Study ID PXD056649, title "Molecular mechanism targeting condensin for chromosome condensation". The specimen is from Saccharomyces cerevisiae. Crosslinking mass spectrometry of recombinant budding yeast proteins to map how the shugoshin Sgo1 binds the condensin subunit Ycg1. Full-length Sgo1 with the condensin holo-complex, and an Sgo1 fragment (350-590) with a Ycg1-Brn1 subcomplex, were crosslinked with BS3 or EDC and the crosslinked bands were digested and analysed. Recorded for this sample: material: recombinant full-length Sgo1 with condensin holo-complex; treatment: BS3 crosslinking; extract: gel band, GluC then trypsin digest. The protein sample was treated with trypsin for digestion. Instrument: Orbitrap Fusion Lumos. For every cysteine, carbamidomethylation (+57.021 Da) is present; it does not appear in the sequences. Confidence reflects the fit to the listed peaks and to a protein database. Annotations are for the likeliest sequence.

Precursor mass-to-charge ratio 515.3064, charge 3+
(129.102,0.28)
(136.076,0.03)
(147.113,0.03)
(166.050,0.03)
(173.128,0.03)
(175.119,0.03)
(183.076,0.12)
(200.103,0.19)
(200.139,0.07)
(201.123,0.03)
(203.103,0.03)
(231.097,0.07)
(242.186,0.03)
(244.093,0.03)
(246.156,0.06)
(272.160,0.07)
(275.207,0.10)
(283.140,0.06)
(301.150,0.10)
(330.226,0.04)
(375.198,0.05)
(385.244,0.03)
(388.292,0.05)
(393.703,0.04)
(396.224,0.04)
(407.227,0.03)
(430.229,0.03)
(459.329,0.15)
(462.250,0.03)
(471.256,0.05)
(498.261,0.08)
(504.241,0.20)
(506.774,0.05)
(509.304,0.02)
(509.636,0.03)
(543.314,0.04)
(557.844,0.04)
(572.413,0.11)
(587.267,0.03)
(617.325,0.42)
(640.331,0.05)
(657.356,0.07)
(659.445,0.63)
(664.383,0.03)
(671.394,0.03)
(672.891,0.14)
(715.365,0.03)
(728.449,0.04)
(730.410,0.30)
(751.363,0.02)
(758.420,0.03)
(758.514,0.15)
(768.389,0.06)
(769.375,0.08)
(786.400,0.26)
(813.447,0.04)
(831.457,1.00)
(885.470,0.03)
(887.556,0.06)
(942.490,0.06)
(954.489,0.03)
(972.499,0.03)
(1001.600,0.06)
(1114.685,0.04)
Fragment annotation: 147.11 y1, 275.21 y2, 388.29 y3, 459.33 y4, 572.41 y5, 659.45 y6, 330.23 y6^2, 758.51 y7, 887.56 y8, 1001.60 y9, 1114.69 y10, 557.84 y10^2, 672.89 y12^2, 200.14 b2, 430.23 b4, 543.31 b5, 272.16 b5^2, 657.36 b6, 786.40 b7, 393.70 b7^2, 885.47 b8, 972.50 b9, 129.10 y1-H2O, 664.38 y12-NH3^2, 640.33 b6-NH3, 768.39 b7-H2O, 769.38 b7-NH3, 954.49 b9-H2O, 509.30 p-H2O^3, 509.64 p-NH3^3, 173.13 internal-SL-CO, 201.12 internal-SL, 203.10 internal-TE-CO, 231.10 internal-TE, 242.19 internal-IK, 244.09 internal-NE, 385.24 internal-SLAI
Interpretation: AKTELNEVSLAIKK (confidence 99%)
Calculated monoisotopic mass: 1542.8981 Da
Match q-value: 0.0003
Taxon: Saccharomyces cerevisiae
Neutral mass: 1542.897 Da
Order not shown by the fragments: A1-K2, T3-E4